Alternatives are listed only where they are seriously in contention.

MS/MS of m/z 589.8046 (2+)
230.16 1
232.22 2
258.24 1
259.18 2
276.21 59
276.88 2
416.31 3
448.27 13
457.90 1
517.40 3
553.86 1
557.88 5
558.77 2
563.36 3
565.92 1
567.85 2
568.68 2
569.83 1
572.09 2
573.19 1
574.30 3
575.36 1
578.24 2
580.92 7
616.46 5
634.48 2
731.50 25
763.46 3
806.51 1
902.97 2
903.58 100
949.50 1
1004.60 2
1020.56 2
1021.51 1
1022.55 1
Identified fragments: 276.21: y2 | 448.27: y4 | 563.36: y5 | 763.46: y7 | 416.31: b1 | 517.40: b2 | 616.46: b3 | 731.50: b4 | 903.58: b6 | 1004.60: b7 | 580.92: precursor-H2O(2+)
Top hit: (+229.16)-WTVN(+0.98)GDTR
How sure: 99%
Monoisotopic mass: 1177.5930 Da | Precursor error: +1.4 ppm | Share of listed intensity explained: 84% | Bonds covered: 6 of 7

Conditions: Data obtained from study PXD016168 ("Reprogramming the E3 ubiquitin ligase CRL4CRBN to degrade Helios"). Source organism: Homo sapiens. Experimental condition: run type: fraction series; strain: Jurkat; material: cells; health: T-cell acute lymphoblastic leukemia cell line; time: 4 hours; tmt channels: vehicle (DMSO) x3, ALV1 1 µM, ALV2 1 µM; fraction: 12. Protease for the digest: trypsin. Peptides were fragmented with CID and the spectra were recorded on Orbitrap Fusion Lumos. Fragment masses are of low resolution, good to about 0.5 m/z.